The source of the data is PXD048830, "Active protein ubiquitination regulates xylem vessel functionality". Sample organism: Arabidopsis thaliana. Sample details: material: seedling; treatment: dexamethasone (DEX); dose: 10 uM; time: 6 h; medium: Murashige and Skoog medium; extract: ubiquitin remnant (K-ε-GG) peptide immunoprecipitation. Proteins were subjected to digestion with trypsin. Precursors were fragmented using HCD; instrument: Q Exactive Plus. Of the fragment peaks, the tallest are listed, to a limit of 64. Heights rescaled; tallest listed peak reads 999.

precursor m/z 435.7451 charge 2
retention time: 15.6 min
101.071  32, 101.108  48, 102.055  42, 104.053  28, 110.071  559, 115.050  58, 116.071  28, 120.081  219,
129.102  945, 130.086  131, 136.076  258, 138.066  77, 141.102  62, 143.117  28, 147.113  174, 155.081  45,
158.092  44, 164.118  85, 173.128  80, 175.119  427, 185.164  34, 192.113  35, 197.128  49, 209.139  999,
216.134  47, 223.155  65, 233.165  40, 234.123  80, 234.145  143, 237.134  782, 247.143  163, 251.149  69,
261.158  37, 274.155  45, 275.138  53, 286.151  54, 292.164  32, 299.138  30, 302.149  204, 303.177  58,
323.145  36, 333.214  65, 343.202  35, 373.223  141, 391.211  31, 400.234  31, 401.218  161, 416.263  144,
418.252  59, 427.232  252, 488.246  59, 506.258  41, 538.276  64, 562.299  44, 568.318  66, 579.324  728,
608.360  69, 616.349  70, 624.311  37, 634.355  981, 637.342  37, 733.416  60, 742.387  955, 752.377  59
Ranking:
* HVPGFVSK - 99%
PTMs: none
Molecular formula: C41H63N11O10
Precursor error: -0.3 ppm
Bonds covered: 5 of 7
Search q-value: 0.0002
From protein: Peroxiredoxin-2E, chloroplastic (PRXIIE, Q949U7)
Location: 125-132
Species: Arabidopsis thaliana
Measured neutral mass: 869.476 Da
Residues whose order the peaks leave open: H1-V2, P3-G4
Peaks accounted for: 101.108 immonium K, 110.071 immonium H, 120.081 immonium F, 129.102 y1-18, 130.086 y1-17, 147.113 y1, 155.081 int. PG, 197.128 int. VP, 209.139 a2, 216.134 y2-18, 234.145 y2, 237.134 b2, 247.143 int. FV, 302.149 int. PGF, 333.214 y3, 391.211 b4, 401.218 int. VPGF, 427.232 precursor-17^2, 488.246 int. PGFVS, 538.276 b5, 616.349 y6-18, 634.355 y6, 637.342 b6